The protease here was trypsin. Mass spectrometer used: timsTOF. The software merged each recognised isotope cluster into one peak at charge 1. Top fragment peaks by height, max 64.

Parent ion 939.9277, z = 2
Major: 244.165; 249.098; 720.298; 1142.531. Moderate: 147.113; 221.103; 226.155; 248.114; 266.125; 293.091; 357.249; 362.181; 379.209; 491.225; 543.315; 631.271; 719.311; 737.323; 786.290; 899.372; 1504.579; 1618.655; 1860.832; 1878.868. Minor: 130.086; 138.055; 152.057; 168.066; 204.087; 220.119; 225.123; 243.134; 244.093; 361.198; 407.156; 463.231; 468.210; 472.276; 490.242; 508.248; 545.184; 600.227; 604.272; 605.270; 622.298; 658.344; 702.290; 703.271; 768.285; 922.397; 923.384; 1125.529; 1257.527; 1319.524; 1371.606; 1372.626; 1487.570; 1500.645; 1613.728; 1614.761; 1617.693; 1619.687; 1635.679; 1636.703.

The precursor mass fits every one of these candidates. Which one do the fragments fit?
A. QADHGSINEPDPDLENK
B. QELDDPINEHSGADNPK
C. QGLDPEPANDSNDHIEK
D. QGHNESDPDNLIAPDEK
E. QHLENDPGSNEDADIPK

The answer is E, QHLENDPGSNEDADIPK. Tally of matched b and y ions: 2 for A, 3 for B, 1 for C, 2 for D and 16 for E.

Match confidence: confident, 99%
Peak labels: y1 147.11, y2 244.17, y3 357.25, y4 472.28, y5 543.32, y6 658.34, y11 1142.53, y13 1371.61, y14 1500.65, y15 1613.73, b2 266.13, b3 379.21, b4 508.25, b5 622.30, b6 737.32, b15 1635.68, y1-NH3 130.09, y2-H2O 226.16, b2-H2O 248.11, b2-NH3 249.10, b3-H2O 361.20, b3-NH3 362.18, b4-H2O 490.24, b4-NH3 491.23, b5-NH3 605.27, b6-H2O 719.31, b6-NH3 720.30, b12-NH3 1319.52, b14-H2O 1504.58, b15-NH3 1618.66, internal LE-H2O 225.12, internal LE 243.13, internal EN 244.09, internal PGSNED 600.23